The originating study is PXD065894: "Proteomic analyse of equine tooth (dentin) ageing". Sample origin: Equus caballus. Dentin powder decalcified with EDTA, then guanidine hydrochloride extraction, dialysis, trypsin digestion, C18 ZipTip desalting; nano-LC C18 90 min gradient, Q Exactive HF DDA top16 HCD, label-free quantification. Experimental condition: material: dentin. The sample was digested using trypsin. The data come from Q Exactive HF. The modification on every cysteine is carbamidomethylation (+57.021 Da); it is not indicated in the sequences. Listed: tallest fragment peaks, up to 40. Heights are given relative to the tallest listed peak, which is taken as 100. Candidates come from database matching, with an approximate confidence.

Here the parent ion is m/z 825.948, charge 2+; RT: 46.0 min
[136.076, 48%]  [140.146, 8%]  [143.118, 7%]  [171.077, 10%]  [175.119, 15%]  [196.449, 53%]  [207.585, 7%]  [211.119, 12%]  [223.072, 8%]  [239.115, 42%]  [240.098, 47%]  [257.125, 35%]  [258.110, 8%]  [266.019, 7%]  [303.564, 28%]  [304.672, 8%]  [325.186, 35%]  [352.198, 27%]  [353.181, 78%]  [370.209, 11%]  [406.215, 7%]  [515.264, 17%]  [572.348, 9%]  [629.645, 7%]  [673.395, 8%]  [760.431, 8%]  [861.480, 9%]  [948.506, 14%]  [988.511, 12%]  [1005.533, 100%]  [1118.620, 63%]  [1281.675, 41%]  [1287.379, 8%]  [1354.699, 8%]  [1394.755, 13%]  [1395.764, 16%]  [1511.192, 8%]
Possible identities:
- QQLYIGSTSTVAQVR: 99%
PTMs: none
Elemental formula: C71H119N21O24
Theoretical neutral mass: 1649.8737 Da
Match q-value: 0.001
Taxon: Equus caballus
Precursor neutral mass: 1649.881 Da
Interpreted peaks:
| m/z | ion |
|---|---|
| 136.076 | immonium Y |
| 175.119 | y1 |
| 239.115 | b2-18 |
| 240.098 | b2-17 |
| 257.125 | b2 |
| 352.198 | b3-18 |
| 353.181 | b3-17 |
| 370.209 | b3 |
| 515.264 | b4-18 |
| 572.348 | y5 |
| 673.395 | y6 |
| 760.431 | y7 |
| 861.480 | y8 |
| 948.506 | y9 |
| 988.511 | y10-17 |
| 1005.533 | y10 |
| 1118.620 | y11 |
| 1281.675 | y12 |
| 1394.755 | y13 |
| 1395.764 | y13 M+1 |